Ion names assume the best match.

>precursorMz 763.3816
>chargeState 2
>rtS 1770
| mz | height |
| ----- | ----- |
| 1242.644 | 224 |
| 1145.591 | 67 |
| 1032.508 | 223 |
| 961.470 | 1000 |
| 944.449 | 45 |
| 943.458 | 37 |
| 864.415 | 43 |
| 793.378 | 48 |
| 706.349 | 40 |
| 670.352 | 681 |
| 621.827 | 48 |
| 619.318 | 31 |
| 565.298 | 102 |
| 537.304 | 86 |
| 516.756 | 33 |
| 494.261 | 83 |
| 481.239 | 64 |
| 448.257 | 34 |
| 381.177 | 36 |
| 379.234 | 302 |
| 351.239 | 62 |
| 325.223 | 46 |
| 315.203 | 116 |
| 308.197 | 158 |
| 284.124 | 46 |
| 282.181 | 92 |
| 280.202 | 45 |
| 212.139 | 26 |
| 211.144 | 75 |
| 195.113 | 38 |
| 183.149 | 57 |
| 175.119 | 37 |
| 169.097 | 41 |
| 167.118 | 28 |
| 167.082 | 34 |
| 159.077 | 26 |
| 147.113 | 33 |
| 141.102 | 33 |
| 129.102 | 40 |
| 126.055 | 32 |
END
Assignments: y1 at 175.119, y6 at 619.318, y7 at 706.349, y8 at 793.378, y9 at 864.415, y10 at 961.470, y10^2 at 481.239, y11 at 1032.508, y11^2 at 516.756, y12 at 1145.591, y13 at 1242.644, y13^2 at 621.827, y14^2 at 670.352, b3 at 284.124, b4 at 381.177, b5 at 494.261, b6 at 565.298, y10-18 at 943.458, y10-17 at 944.449, a2 at 159.077, a6 at 537.304, internal AP-28 at 141.102, internal PP-28 at 167.118, internal AP at 169.097, internal PL-28 at 183.149, internal PP at 195.113, internal PL at 211.144, internal PLA at 282.181, internal PPL at 308.197, internal APPL at 379.234
Best match: DAPPLAPASSGVSNSR (99%)
Molecular formula: C63H104N20O24
Theoretical neutral mass: 1524.7532 Da
Precursor error: -3.0 ppm
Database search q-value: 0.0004
Neutral mass: 1524.749 Da

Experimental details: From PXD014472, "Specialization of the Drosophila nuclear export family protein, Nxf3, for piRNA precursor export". Taxon: Drosophila melanogaster. Recorded for this sample: strain: w1118; material: ovary; genotype: wild type (control); time: 3-5 days old; treatment: Nxf3 immunoprecipitation; extract: anti-Nxf3 immunoprecipitate, on-bead trypsin digest. Digestion was done with trypsin. For these measurements the instrument was Q Exactive HF and fragmentation was done by HCD.